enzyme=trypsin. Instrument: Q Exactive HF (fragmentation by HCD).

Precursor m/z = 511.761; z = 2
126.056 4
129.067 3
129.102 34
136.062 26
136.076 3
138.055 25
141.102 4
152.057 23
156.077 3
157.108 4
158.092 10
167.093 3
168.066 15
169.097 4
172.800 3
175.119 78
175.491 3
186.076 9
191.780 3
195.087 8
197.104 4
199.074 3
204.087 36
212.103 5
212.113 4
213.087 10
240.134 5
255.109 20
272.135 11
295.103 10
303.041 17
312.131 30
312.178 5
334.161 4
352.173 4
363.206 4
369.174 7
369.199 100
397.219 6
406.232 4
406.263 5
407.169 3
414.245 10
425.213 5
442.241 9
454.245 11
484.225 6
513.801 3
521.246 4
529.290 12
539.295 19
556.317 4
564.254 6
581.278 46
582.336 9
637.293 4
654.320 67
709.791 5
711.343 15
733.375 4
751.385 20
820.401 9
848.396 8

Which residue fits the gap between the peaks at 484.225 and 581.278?
A difference of 97.053 is observed; it matches proline (P), residue mass 97.053.

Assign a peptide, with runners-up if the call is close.
DRGIPDGHR
Probability: 99%
Other candidates: n/a

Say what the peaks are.
175.119 y1 | 312.178 y2 | 369.199 y3 | 484.225 y4 | 581.278 y5 | 751.385 y7 | 454.245 y8++ | 272.135 b2 | 442.241 b4 | 539.295 b5 | 654.320 b6 | 711.343 b7 | 848.396 b8 | 157.108 y1-H2O | 158.092 y1-NH3 | 352.173 y3-NH3 | 564.254 y5-NH3 | 733.375 y7-H2O | 255.109 b2-NH3 | 312.131 b3-NH3 | 425.213 b4-NH3 | 637.293 b6-NH3 | 414.245 a4 | 820.401 a8 | 167.093 int GH-CO | 195.087 int GH | 213.087 int PD | 407.169 int PDGH

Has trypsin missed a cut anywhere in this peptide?
missed=1; after R2.